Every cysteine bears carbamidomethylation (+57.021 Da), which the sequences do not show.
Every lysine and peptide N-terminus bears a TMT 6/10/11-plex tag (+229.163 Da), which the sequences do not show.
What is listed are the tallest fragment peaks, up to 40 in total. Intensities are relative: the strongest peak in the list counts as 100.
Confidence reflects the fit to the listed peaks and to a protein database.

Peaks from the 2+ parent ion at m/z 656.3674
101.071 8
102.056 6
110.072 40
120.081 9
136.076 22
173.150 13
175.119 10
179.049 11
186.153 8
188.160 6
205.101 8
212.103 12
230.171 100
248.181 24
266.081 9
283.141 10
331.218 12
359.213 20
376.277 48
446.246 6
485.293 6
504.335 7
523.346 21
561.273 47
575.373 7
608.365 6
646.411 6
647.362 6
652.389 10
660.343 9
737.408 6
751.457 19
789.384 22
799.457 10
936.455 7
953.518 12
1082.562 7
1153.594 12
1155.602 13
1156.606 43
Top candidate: ESDVEFK 0.99
PTMs: only the fixed ones | Elemental formula: C53[13C]8H96N10[15N]2O19 | Calculated monoisotopic mass: 1310.7124 Da | Precursor mass error: +6.0 ppm | Cleavages seen: 6 of 6 | Precursor neutral mass: 1310.720 Da
What each peak is: 102.056 E immonium; 120.081 F immonium; 230.171 tag ion; 331.218 a1; 359.213 b1; 376.277 y1; 446.246 b2; 523.346 y2; 561.273 b3; 647.362 precursor-H2O^2+; 652.389 y3; 660.343 b4; 751.457 y4; 789.384 b5; 936.455 b6; 953.518 y6

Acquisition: The peptides result from digestion with trypsin. For these measurements the instrument was Q Exactive and fragmentation was done by HCD.